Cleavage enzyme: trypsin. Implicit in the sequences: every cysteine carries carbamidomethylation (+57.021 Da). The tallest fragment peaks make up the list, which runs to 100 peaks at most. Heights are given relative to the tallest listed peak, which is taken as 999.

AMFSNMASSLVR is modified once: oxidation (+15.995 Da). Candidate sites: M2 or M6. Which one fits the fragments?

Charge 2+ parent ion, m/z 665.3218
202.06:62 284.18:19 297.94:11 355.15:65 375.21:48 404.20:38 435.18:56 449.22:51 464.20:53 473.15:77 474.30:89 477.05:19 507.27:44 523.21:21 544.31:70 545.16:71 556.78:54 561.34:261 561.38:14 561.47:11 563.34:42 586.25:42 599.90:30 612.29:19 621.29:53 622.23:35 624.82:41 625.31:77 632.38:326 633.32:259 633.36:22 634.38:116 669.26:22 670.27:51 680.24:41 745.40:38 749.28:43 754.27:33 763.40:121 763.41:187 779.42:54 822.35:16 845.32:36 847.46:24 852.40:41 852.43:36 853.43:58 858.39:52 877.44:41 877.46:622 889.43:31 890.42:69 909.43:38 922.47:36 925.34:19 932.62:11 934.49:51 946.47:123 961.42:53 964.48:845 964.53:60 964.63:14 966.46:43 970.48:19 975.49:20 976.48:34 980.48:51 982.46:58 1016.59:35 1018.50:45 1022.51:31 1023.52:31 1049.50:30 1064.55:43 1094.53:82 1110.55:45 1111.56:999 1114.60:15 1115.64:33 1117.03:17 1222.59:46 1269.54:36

It is M2, and not M6, that fits y8+ at 877.46, y9+ at 964.48 and y10+ at 1111.56. Site = M2; peptide = AM[Oxidation]FSNMASSLVR.

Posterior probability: 99%
Peak assignments:
mz,ion
474.30,y4+
561.34,y5+
632.38,y6+
763.41,y7+
877.46,y8+
964.48,y9+
1111.56,y10+
544.31,y5-NH3+
745.40,y7-H2O+
946.47,y9-H2O+
1094.53,y10-NH3+
621.29,y11-NH3++
435.18,b4-H2O+
680.24,b6-H2O+
925.34,b9-H2O+
633.32,p-CH4SO++